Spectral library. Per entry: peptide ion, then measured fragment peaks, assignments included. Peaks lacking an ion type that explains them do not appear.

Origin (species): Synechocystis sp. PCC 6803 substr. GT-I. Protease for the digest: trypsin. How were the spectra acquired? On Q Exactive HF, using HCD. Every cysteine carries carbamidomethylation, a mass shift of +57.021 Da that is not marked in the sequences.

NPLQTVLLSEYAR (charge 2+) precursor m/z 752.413
136.076 20 imm(Y)
175.120 20 y1
212.103 37 b2
307.177 26 b3-H2O
308.161 35 b3-NH3
325.187 60 b3
339.202 22 internal-PLQ
453.244 17 b4
625.293 35 y5
738.379 43 y6
851.462 67 y7
950.531 41 y8
1051.578 84 y9
1162.612 20 y10-NH3
1179.637 100 y10
1292.722 23 y11
Confidence: near certain

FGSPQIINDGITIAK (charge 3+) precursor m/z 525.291
120.081 39 imm(F)
129.103 11 y1-H2O
147.113 16 y1
199.181 45 internal-II-CO
205.097 11 b2
218.150 23 y2
226.119 65 internal-PQ
227.176 13 internal-II
228.134 10 internal-IN
230.077 13 internal-ND
287.099 12 internal-NDG
331.234 13 y3
339.203 20 internal-PQI
432.282 42 y4
499.231 16 b5-H2O
517.241 62 b5
602.330 18 a6
602.387 38 y6
612.315 24 b6-H2O
630.325 56 b6
717.415 28 y7
814.429 15 y8-NH3
831.457 100 y8
944.544 21 y9
Confidence: near certain

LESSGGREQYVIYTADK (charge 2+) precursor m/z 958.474
136.076 14 imm(Y)
147.113 43 y1
173.093 8 internal-TA
215.140 10 a2
243.134 13 b2
244.129 8 y2-H2O
262.140 65 y2
333.177 51 y3
434.224 74 y4
451.182 9 internal-YTAD
554.257 12 b10++
597.288 78 y5
603.792 37 b11++
660.336 13 b12++
710.369 45 y6
809.438 10 y7
837.409 40 y15++
949.463 32 precursor-H2O++
1107.511 10 b10
1178.574 9 a11
1206.578 77 b11
1291.665 14 a12
1319.657 100 b12
1454.732 23 a13
1482.721 64 b13
1583.764 11 b14
1584.766 13 b14 M+1
1654.802 30 b15
1769.836 37 b16
Confidence: near certain

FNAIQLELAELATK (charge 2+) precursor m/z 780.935
120.081 32 imm(F)
129.102 2 y1-H2O
147.113 3 y1
157.134 6 internal-AI-CO
185.128 3 internal-AI
186.087 3 internal-NA
242.150 7 internal-IQ
245.092 12 b2-NH3
248.161 7 y2
262.119 64 b2
299.172 2 internal-NAI
313.187 6 internal-AIQ
315.145 2 b3-H2O
319.198 9 y3
333.156 100 b3
418.244 10 a4
429.212 2 b4-NH3
432.282 11 y4
446.240 9 b4
549.314 3 y10-H2O++
557.272 3 b5-NH3
561.324 6 y5
574.298 3 b5
632.361 14 y6
745.446 16 y7
874.488 25 y8
987.572 33 y9
1097.624 11 y10-H2O
1098.608 21 y10-NH3
1115.632 50 y10
1228.715 20 y11
1299.755 15 y12
Confidence: near certain

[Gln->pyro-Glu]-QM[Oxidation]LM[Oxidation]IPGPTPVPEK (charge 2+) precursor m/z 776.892
147.113 5 y1
227.103 5 internal-PE
233.132 7 internal-M[Oxidation]L-CO
259.075 9 b2
261.127 8 internal-M[Oxidation]L
344.163 6 a3
353.182 10 internal-PGPT
372.159 54 b3
373.208 33 y3
519.195 73 b4
549.304 22 internal-PGPTPV
569.329 14 y5
824.452 5 y8
921.505 100 y9
1034.587 8 y10
Confidence: near certain